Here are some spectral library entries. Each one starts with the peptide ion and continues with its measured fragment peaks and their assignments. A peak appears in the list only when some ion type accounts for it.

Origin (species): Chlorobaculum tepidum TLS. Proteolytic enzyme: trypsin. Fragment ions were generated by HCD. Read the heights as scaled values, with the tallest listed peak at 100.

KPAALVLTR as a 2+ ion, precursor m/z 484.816
840.53 100 <y8+>
743.48 50 <y7+>
672.44 33 <y6+>
420.77 21 <y8++>
601.40 14 <y5+>
488.32 14 <y4+>
240.13 11 <int. PAA>
475.81 10 <parent-H2O++>
476.30 8 <parent-NH3++>
353.22 7 <int. PAAL>
258.16 6 <y2-H2O+>
389.25 6 <y3+>
279.18 6 <b3-H2O+>
226.15 6 <b2+>
209.13 5 <b2-NH3+>
452.28 5 <int. PAALV>
185.13 3 <int. AL>
259.14 3 <y2-NH3+>
823.50 3 <y8-NH3+>
185.16 3 <int. LV-CO>
213.16 2 <int. LV>
276.17 2 <y2+>
208.14 2 <b2-H2O+>
ID confidence: 0.99

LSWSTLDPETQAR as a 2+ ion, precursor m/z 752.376
701.36 100 <y6+>
816.38 22 <y7+>
1117.55 21 <y10+>
201.12 13 <b2+>
1030.52 13 <y9+>
929.47 11 <y8+>
369.19 9 <b3-H2O+>
274.12 7 <int. SW>
246.12 5 <int. SW-CO>
475.26 5 <y4+>
197.13 4 <int. TL-H2O>
684.34 4 <y6-NH3+>
215.14 3 <int. TL>
1303.63 3 <y11+>
256.11 3 <int. SW-H2O>
227.10 3 <int. PE>
213.09 3 <int. DP>
183.11 2 <b2-H2O+>
231.10 2 <int. ET>
351.18 2 <y6++>
229.13 2 <y2-NH3+>
ID confidence: 0.99

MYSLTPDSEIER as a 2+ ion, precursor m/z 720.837
845.40 100 <y7+>
1146.57 50 <y10+>
267.12 46 <a2+>
633.32 44 <y5+>
946.45 43 <y8+>
364.13 21 <b3-H2O+>
295.11 17 <b2+>
1059.53 15 <y9+>
382.14 13 <b3+>
429.16 8 <int. PDSE>
748.35 8 <y6+>
302.17 8 <int. SLT>
1309.64 8 <y11+>
251.10 7 <int. YS>
201.12 6 <int. SL>
284.16 6 <int. SLT-H2O>
187.14 5 <int. LT-CO>
197.13 5 <int. LT-H2O>
215.14 5 <int. LT>
423.20 4 <y7++>
ID confidence: 0.99